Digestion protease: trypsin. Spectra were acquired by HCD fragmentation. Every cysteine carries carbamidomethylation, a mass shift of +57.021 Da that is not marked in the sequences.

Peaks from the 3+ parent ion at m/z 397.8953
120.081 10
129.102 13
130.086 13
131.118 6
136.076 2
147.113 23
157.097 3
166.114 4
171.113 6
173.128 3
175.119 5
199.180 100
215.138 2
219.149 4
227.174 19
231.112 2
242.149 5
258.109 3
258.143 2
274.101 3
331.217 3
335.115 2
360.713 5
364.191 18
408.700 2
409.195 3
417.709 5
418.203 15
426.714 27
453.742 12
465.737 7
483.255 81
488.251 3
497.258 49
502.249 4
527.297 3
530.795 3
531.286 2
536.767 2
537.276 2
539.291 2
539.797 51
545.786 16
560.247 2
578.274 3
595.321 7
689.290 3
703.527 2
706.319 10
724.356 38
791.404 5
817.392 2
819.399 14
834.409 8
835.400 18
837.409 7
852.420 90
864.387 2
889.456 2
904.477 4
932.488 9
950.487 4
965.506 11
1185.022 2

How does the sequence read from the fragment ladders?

Since the precursor at m/z 397.8953 has charge 3+, its neutral mass is 1190.664 Da.

y ions in order from the C-terminus, measured from water plus a proton (19.018):
y1 147.113: +128.095 = K
y 595.321: +448.208 = residues left unassigned
y 724.356: +129.035 = E
y 852.420: +128.064 = Q
y 965.506: +113.086 = L/I
Spacing between the final y ion and MH+: 226.17 = maybe L/I + L/I

The steps fix (226.17 Da)LQE(448.208 Da)K, where a mass stands for residues that they leave open. Any L could be I.

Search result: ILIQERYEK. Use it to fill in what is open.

226.17 Da is IL, whose residues add up to 226.168.
448.208 Da is RYE, whose residues add up to 448.207.
The peptide's calculated mass is 1190.666 Da.

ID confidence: 0.99
Peak annotations: {"147.113": "y1 +K", "595.321": "y4 +RYE", "724.356": "y5 +E", "852.420": "y6 +Q", "426.714": "y6^2", "965.506": "y7 +I", "483.255": "y7^2", "539.797": "y8^2 +L", "227.174": "b2 +IL", "129.102": "y1-H2O", "130.086": "y1-NH3", "258.143": "y2-H2O", "834.409": "y6-H2O", "835.400": "y6-NH3", "417.709": "y6-H2O^2", "418.203": "y6-NH3^2", "530.795": "y8-H2O^2", "531.286": "y8-NH3^2", "199.180": "a2", "242.149": "int IQ", "258.109": "int QE", "136.076": "imm(Y)"}